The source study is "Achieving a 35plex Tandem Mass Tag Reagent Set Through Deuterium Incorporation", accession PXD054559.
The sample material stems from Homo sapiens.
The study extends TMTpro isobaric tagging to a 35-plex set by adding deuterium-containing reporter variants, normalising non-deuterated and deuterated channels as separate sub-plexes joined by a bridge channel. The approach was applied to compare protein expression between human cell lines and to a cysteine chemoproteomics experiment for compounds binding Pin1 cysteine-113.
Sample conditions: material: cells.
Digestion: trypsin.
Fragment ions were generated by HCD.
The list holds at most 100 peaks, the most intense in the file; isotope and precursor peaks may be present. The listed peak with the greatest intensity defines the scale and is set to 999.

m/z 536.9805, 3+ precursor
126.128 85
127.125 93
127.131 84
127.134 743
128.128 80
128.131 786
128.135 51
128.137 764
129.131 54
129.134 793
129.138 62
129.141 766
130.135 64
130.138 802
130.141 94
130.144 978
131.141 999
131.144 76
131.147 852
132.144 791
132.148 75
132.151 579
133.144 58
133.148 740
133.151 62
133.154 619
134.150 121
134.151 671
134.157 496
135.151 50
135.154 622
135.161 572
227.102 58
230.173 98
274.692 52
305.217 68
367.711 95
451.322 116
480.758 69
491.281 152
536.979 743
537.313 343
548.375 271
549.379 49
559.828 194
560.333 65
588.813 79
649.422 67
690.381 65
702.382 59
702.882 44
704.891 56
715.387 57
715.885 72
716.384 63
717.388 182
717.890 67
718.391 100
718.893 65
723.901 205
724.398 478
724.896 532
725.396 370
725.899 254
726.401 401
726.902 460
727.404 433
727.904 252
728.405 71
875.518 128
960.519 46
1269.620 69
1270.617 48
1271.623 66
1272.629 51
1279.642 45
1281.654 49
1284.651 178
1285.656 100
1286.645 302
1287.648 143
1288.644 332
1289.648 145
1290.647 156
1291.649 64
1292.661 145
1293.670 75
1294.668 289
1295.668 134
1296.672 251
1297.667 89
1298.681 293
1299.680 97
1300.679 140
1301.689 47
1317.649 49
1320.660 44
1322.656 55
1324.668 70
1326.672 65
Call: [TMTpro]-GESRPETPK[TMTpro], 99%
PTMs: a TMTpro tag on the N-terminus and a TMTpro tag on K9 | Chemical formula: C57[13C]14H119N15[15N]4O22 | Precursor error: +4.3 ppm | Backbone bonds with an ion: 5 of 8 | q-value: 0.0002 | Protein: Nipped-B-like protein (NIPBL, Q6KC79) | Species: Homo sapiens | Precursor neutral mass: 1607.920 Da
Peak annotations:
mz,ion
451.322,y1
548.375,y2
274.692,y2^2
649.422,y3
875.518,y5
559.828,y7^2
491.281,b2
367.711,b4^2
960.519,b6
480.758,b6^2
717.388,b4-NH3
536.979,prec^3
305.217,cleaved tag
126.128,reporter ion
127.125,reporter ion
127.131,reporter ion
127.134,reporter ion
128.128,reporter ion
128.131,reporter ion
128.135,reporter ion
128.137,reporter ion
129.131,reporter ion
129.134,reporter ion
129.138,reporter ion
129.141,reporter ion
130.135,reporter ion
130.138,reporter ion
130.141,reporter ion
130.144,reporter ion
131.141,reporter ion
131.144,reporter ion
131.147,reporter ion
132.144,reporter ion
132.148,reporter ion
132.151,reporter ion
133.144,reporter ion
133.148,reporter ion
133.151,reporter ion
133.154,reporter ion
134.150,reporter ion
134.151,reporter ion
134.157,reporter ion
135.151,reporter ion
135.154,reporter ion
135.161,reporter ion
537.313,prec^3+i
549.379,y2+i
560.333,y7^2+i
718.391,b4-NH3+i